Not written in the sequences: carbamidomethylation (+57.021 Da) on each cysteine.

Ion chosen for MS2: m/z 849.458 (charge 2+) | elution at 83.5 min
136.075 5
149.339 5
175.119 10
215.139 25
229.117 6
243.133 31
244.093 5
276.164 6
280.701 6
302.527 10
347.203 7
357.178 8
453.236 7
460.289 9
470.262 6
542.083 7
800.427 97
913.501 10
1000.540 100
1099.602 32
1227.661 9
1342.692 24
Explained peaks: y1 175.12; y2 276.16; y3 347.20; y4 460.29; y7 800.43; y8 913.50; y9 1000.54; y10 1099.60; y11 1227.66; y12 1342.69; b2 243.13; b4-H2O 453.24; a2 215.14; internal LD 229.12; internal DQ 244.09; internal LDQ 357.18; internal LLDQ 470.26
Top candidate: ELLDQVSLPQDLATR [secure]
Modifications: none
Cleavages seen: 11 of 14
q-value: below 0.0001
From protein: ABC transporter ATP-binding protein (MLI01_17740, A0A4Y4B7W5)
Location: 422-436

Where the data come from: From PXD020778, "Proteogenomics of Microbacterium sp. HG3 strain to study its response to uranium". The sample comes from Microbacterium sp. Experimental condition: strain: HG3. Proteins were cut into peptides with trypsin. MS instrument: Q Exactive HF.